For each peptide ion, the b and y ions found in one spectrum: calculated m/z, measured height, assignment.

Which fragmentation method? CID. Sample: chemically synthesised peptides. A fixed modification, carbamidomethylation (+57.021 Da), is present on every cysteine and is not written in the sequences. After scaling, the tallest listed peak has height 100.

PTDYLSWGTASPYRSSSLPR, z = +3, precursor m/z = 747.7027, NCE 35
- 236.648 = 0.1 y4++
- 272.172 = 0.6 y2
- 314.135 = 10.9 b3
- 385.256 = 0.5 y3
- 472.288 = 0.5 y4
- 477.198 = 9.0 b4
- 483.262 = 0.7 y8++
- 531.788 = 8.6 y9++
- 559.320 = 0.6 y5
- 575.304 = 13.3 y10++
- 590.282 = 11.6 b5
- 610.823 = 6.6 y11++
- 646.352 = 1.3 y6
- 661.347 = 10.9 y12++
- 677.314 = 5.9 b6
- 689.857 = 28.6 y13++
- 782.897 = 41.1 y14++
- 798.378 = 1.5 b14++
- 802.453 = 0.6 y7
- 826.413 = 100.0 y15++
- 863.393 = 3.7 b7
- 885.410 = 1.6 b16++
- 920.415 = 0.7 b8
- 928.926 = 0.6 b17++
- 964.487 = 28.8 y17++
- 965.516 = 9.6 y8
- 985.468 = 0.5 b18++
- 1072.524 = 30.6 y19++
- 1092.500 = 1.2 b10
- 1149.601 = 0.2 y10
- 1179.532 = 0.8 b11
- 1220.638 = 0.1 y11
- 1439.648 = 0.2 b13

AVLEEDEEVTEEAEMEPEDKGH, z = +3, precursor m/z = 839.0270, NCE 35
- 284.197 = 4.2 b3
- 293.135 = 0.1 y5++
- 341.193 = 2.2 y3
- 341.661 = 2.2 y6++
- 406.183 = 0.1 y7++
- 413.239 = 4.6 b4
- 456.220 = 0.5 y4
- 471.703 = 1.0 y8++
- 536.224 = 0.4 y9++
- 542.282 = 3.3 b5
- 571.743 = 1.2 y10++
- 585.263 = 0.9 y5
- 636.264 = 1.5 y11++
- 657.309 = 2.7 b6
- 682.315 = 6.8 y6
- 700.785 = 3.5 y12++
- 751.309 = 14.5 y13++
- 786.352 = 3.2 b7
- 800.843 = 14.7 y14++
- 811.358 = 2.2 y7
- 865.365 = 20.0 y15++
- 915.394 = 1.7 b8
- 929.886 = 16.8 y16++
- 942.399 = 1.5 y8
- 987.399 = 49.1 y17++
- 1014.463 = 2.1 b9
- 1051.921 = 96.7 y18++
- 1071.441 = 0.9 y9
- 1115.510 = 0.8 b10
- 1116.442 = 83.9 y19++
- 1142.478 = 0.9 y10
- 1151.991 = 0.2 b20++
- 1172.984 = 100.0 y20++
- 1180.502 = 0.5 b21++
- 1222.518 = 0.5 y21++
- 1244.553 = 0.3 b11
- 1271.521 = 0.7 y11
- 1373.595 = 0.3 b12
- 1400.563 = 0.5 y12
- 1444.633 = 0.2 b13
- 1501.611 = 0.4 y13
- 1573.675 = 0.3 b14
- 1600.680 = 0.2 y14
- 1704.716 = 0.1 b15
- 1729.722 = 0.1 y15
- 1833.758 = 0.1 b16
- 1858.765 = 0.1 y16
- 1930.811 = 0.1 b17

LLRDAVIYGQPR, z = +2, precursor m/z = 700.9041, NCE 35
- 227.175 = 2.5 b2
- 272.172 = 17.6 y2
- 367.203 = 2.0 y6++
- 383.277 = 20.0 b3
- 391.250 = 1.9 b7++
- 400.230 = 7.2 y3
- 452.256 = 1.1 y8++
- 457.252 = 28.1 y4
- 472.782 = 2.6 b8++
- 498.303 = 59.0 b4
- 501.293 = 3.0 b9++
- 569.341 = 14.7 b5
- 587.820 = 31.6 y10++
- 613.848 = 5.0 b11++
- 620.315 = 57.6 y5
- 644.362 = 11.8 y11++
- 668.409 = 30.5 b6
- 733.399 = 53.8 y6
- 781.493 = 42.8 b7
- 832.468 = 35.9 y7
- 903.505 = 100.0 y8
- 944.556 = 26.1 b8
- 1001.578 = 33.7 b9
- 1018.532 = 84.3 y9
- 1129.636 = 80.6 b10
- 1174.633 = 0.9 y10
- 1226.689 = 13.0 b11

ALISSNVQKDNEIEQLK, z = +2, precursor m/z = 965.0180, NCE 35
- 298.213 = 2.5 b3
- 385.245 = 4.4 b4
- 388.255 = 13.8 y3
- 471.274 = 0.9 b9++
- 472.277 = 2.4 b5
- 494.751 = 0.9 y8++
- 517.298 = 23.3 y4
- 528.788 = 0.8 b10++
- 586.320 = 6.0 b6
- 630.382 = 21.0 y5
- 650.331 = 21.3 b12++
- 672.362 = 2.5 y11++
- 685.388 = 20.5 b7
- 706.873 = 4.9 b13++
- 729.383 = 12.7 y12++
- 759.425 = 11.4 y6
- 771.394 = 5.3 b14++
- 772.899 = 16.8 y13++
- 813.446 = 8.2 b8
- 816.415 = 55.2 y14++
- 835.423 = 9.4 b15++
- 873.468 = 100.0 y7
- 891.965 = 13.7 b16++
- 929.499 = 4.0 y16++
- 941.541 = 7.5 b9
- 988.495 = 53.2 y8
- 1056.568 = 35.7 b10
- 1116.589 = 58.5 y9
- 1170.611 = 9.1 b11
- 1244.648 = 60.9 y10
- 1299.654 = 31.6 b12
- 1343.717 = 31.7 y11
- 1412.738 = 26.2 b13
- 1457.759 = 16.0 y12
- 1541.781 = 24.5 b14
- 1544.792 = 12.8 y13
- 1631.823 = 20.2 y14
- 1669.839 = 12.3 b15
- 1744.908 = 2.1 y15
- 1782.923 = 4.3 b16

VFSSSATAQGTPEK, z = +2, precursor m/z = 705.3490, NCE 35
- 247.144 = 8.6 b2
- 276.155 = 1.6 y2
- 334.176 = 5.8 b3
- 373.208 = 100.0 y3
- 416.214 = 0.3 y8++
- 421.208 = 1.9 b4
- 474.256 = 38.3 y4
- 495.249 = 1.5 y10++
- 508.240 = 4.5 b5
- 531.277 = 52.6 y5
- 538.765 = 1.0 y11++
- 579.277 = 14.5 b6
- 582.281 = 18.4 y12++
- 655.815 = 10.7 y13++
- 659.336 = 38.7 y6
- 680.325 = 8.6 b7
- 730.373 = 31.9 y7
- 751.362 = 12.3 b8
- 831.421 = 56.0 y8
- 879.421 = 30.9 b9
- 902.458 = 31.2 y9
- 936.442 = 27.7 b10
- 989.490 = 21.9 y10
- 1037.490 = 74.2 b11
- 1076.522 = 19.4 y11
- 1134.543 = 0.6 b12
- 1163.554 = 54.4 y12
- 1263.585 = 9.9 b13

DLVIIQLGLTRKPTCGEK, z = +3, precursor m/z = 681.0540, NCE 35
- 229.118 = 9.0 b2
- 247.107 = 0.1 y4++
- 276.155 = 0.3 y2
- 328.187 = 12.4 b3
- 333.177 = 0.4 y3
- 346.158 = 0.2 y6++
- 410.205 = 0.6 y7++
- 441.271 = 6.3 b4
- 488.256 = 2.1 y8++
- 493.208 = 0.5 y4
- 538.779 = 1.1 y9++
- 554.355 = 2.9 b5
- 594.255 = 1.0 y5
- 595.322 = 4.0 y10++
- 611.880 = 1.8 b11++
- 623.832 = 13.8 y11++
- 675.927 = 0.3 b12++
- 691.308 = 4.5 y6
- 724.453 = 0.6 b13++
- 744.404 = 24.2 y13++
- 795.497 = 2.8 b7
- 800.946 = 68.7 y14++
- 819.403 = 2.3 y7
- 852.519 = 1.6 b8
- 854.993 = 2.4 b15++
- 857.488 = 100.0 y15++
- 883.503 = 1.7 b16++
- 907.022 = 54.8 y16++
- 948.025 = 2.6 b17++
- 963.564 = 0.4 y17++
- 965.603 = 0.5 b9
- 975.504 = 0.4 y8
- 1066.651 = 0.3 b10
- 1076.552 = 0.2 y9
- 1189.636 = 0.1 y10
- 1222.752 = 0.4 b11
- 1246.657 = 0.4 y11
- 1350.847 = 0.1 b12
- 1359.741 = 0.1 y12
- 1487.800 = 0.1 y13

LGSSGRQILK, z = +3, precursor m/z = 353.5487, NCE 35
- 147.113 = 1.8 y1
- 171.113 = 7.0 b2
- 187.144 = 0.1 y3++
- 258.145 = 0.5 b3
- 260.197 = 0.5 y2
- 279.653 = 0.1 b6++
- 329.224 = 0.2 y5++
- 345.177 = 1.7 b4
- 373.281 = 0.3 y3
- 400.225 = 0.9 b8++
- 401.251 = 3.1 y7++
- 402.198 = 0.1 b5
- 444.767 = 37.6 y8++
- 456.767 = 1.6 b9++
- 473.277 = 100.0 y9++
- 501.340 = 1.1 y4
- 558.299 = 0.1 b6
- 686.358 = 0.4 b7
- 714.462 = 0.2 y6
- 799.442 = 0.6 b8
- 801.494 = 0.1 y7

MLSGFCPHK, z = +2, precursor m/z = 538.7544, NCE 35
- 245.132 = 27.4 b2
- 271.131 = 2.9 y4++
- 284.172 = 2.7 y2
- 332.164 = 5.1 b3
- 344.665 = 3.5 y5++
- 373.176 = 2.2 y6++
- 381.224 = 9.8 y3
- 389.185 = 5.0 b4
- 416.692 = 54.2 y7++
- 465.702 = 11.7 b8++
- 473.234 = 15.2 y8++
- 688.324 = 7.3 y5
- 696.284 = 6.2 b6
- 745.345 = 22.8 y6
- 793.337 = 11.9 b7
- 832.377 = 100.0 y7
- 930.396 = 22.9 b8
- 945.461 = 9.4 y8

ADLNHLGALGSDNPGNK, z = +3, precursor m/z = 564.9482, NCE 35
- 159.592 = 0.1 y3++
- 187.071 = 3.1 b2
- 208.119 = 0.4 y4++
- 261.156 = 2.5 y2
- 265.140 = 0.6 y5++
- 276.132 = 0.2 b5++
- 300.155 = 1.5 b3
- 318.177 = 1.4 y3
- 322.654 = 1.0 y6++
- 361.185 = 1.3 b7++
- 366.170 = 7.3 y7++
- 394.680 = 34.2 y8++
- 396.704 = 9.6 b8++
- 414.198 = 0.8 b4
- 415.230 = 25.2 y4
- 451.222 = 28.5 y9++
- 453.246 = 74.8 b9++
- 486.741 = 3.7 y10++
- 515.252 = 2.8 y11++
- 525.272 = 25.5 b11++
- 529.273 = 17.2 y5
- 551.257 = 5.1 b5
- 571.794 = 0.7 y12++
- 582.786 = 19.2 b12++
- 639.807 = 18.2 b13++
- 640.323 = 17.6 y13++
- 644.300 = 29.1 y6
- 664.341 = 5.0 b6
- 688.334 = 10.4 b14++
- 697.345 = 8.7 y14++
- 716.844 = 8.3 b15++
- 721.363 = 6.7 b7
- 731.332 = 36.4 y7
- 753.887 = 26.7 y15++
- 773.866 = 10.5 b16++
- 788.353 = 100.0 y8
- 792.400 = 52.6 b8
- 811.400 = 3.2 y16++
- 901.437 = 3.2 y9
- 905.484 = 31.5 b9
- 962.505 = 6.5 b10
- 972.474 = 0.9 y10
- 1029.496 = 0.4 y11
- 1049.537 = 0.7 b11
- 1142.580 = 0.1 y12
- 1164.564 = 0.4 b12
- 1278.607 = 0.4 b13
- 1279.639 = 0.5 y13

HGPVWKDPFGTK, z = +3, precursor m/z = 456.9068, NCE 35
- 147.113 = 2.5 y1
- 153.095 = 0.1 y3++
- 195.088 = 5.7 b2
- 196.108 = 0.9 b4++
- 248.160 = 1.0 y2
- 275.155 = 7.1 y5++
- 289.148 = 1.2 b5++
- 292.140 = 0.2 b3
- 305.182 = 3.0 y3
- 332.669 = 5.7 y6++
- 353.195 = 3.0 b6++
- 391.209 = 18.0 b4
- 396.716 = 11.0 y7++
- 410.709 = 100.0 b7++
- 452.250 = 2.0 y4
- 459.235 = 0.1 b8++
- 489.756 = 5.2 y8++
- 532.769 = 3.2 b9++
- 539.290 = 1.0 y9++
- 549.303 = 75.6 y5
- 561.280 = 12.7 b10++
- 577.288 = 35.8 b5
- 587.816 = 8.2 y10++
- 611.804 = 10.3 b11++
- 616.327 = 20.5 y11++
- 664.330 = 33.7 y6
- 705.383 = 4.3 b6
- 792.425 = 5.5 y7
- 820.410 = 1.9 b7
- 978.504 = 2.3 y8
- 1064.531 = 0.1 b9
- 1077.573 = 0.1 y9

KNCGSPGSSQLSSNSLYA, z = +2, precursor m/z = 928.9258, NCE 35
- 366.202 = 6.6 y3
- 403.176 = 4.1 b3
- 438.187 = 3.7 b9++
- 453.234 = 6.6 y4
- 460.197 = 5.2 b4
- 502.217 = 2.9 b10++
- 547.229 = 56.4 b5
- 567.277 = 12.6 y5
- 602.275 = 2.3 b12++
- 644.282 = 6.1 b6
- 645.791 = 0.7 b13++
- 654.309 = 8.4 y6
- 701.304 = 4.9 b7
- 741.341 = 16.9 y7
- 746.328 = 13.0 b15++
- 788.336 = 22.2 b8
- 802.870 = 54.1 b16++
- 854.425 = 16.6 y8
- 884.402 = 100.0 b17++
- 982.484 = 7.7 y9
- 1003.426 = 19.1 b10
- 1069.516 = 8.0 y10
- 1116.510 = 48.5 b11
- 1156.548 = 3.3 y11
- 1203.542 = 29.2 b12
- 1213.570 = 2.2 y12
- 1290.574 = 13.0 b13
- 1310.622 = 77.0 y13
- 1397.654 = 3.3 y14
- 1404.617 = 10.2 b14
- 1454.676 = 3.0 y15
- 1491.649 = 6.0 b15
- 1604.733 = 9.5 b16
- 1614.706 = 5.6 y16
- 1728.749 = 0.4 y17

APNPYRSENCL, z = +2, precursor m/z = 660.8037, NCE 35
- 283.140 = 7.1 b3
- 292.133 = 13.4 y2
- 350.182 = 0.4 b6++
- 380.193 = 0.7 b4
- 393.698 = 0.3 b7++
- 406.175 = 9.5 y3
- 458.220 = 7.3 b8++
- 471.211 = 2.5 y7++
- 515.241 = 8.7 b9++
- 519.737 = 29.0 y8++
- 535.218 = 2.0 y4
- 543.256 = 5.1 b5
- 576.759 = 42.0 y9++
- 595.256 = 66.4 b10++
- 622.250 = 9.4 y5
- 625.285 = 62.9 y10++
- 699.357 = 17.9 b6
- 778.351 = 14.0 y6
- 786.389 = 5.4 b7
- 915.432 = 16.9 b8
- 941.415 = 9.1 y7
- 1029.475 = 19.5 b9
- 1038.467 = 100.0 y8
- 1152.510 = 25.1 y9
- 1189.505 = 1.2 b10
- 1249.563 = 0.4 y10

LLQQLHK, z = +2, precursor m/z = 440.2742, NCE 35
- 147.113 = 7.8 y1
- 227.175 = 21.8 b2
- 263.161 = 0.1 y4++
- 284.172 = 10.2 y2
- 327.190 = 17.2 y5++
- 355.234 = 6.4 b3
- 367.221 = 0.9 b6++
- 383.732 = 39.2 y6++
- 397.256 = 6.7 y3
- 483.293 = 4.1 b4
- 525.314 = 22.7 y4
- 596.377 = 6.3 b5
- 653.373 = 100.0 y5
- 733.436 = 28.5 b6
- 766.457 = 8.3 y6

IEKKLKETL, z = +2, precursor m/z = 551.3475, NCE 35
- 233.150 = 9.8 y2
- 243.134 = 15.0 b2
- 250.166 = 0.1 b4++
- 306.708 = 0.2 b5++
- 362.192 = 2.7 y3
- 366.237 = 1.5 y6++
- 370.755 = 6.2 b6++
- 371.229 = 6.3 b3
- 430.284 = 100.0 y7++
- 435.276 = 6.3 b7++
- 485.800 = 66.4 b8++
- 490.287 = 18.2 y4
- 494.806 = 50.3 y8++
- 499.324 = 10.2 b4
- 603.371 = 22.6 y5
- 612.408 = 14.8 b5
- 731.466 = 40.3 y6
- 740.503 = 11.4 b6
- 859.561 = 44.3 y7
- 869.545 = 11.0 b7
- 970.593 = 2.9 b8
- 988.604 = 6.0 y8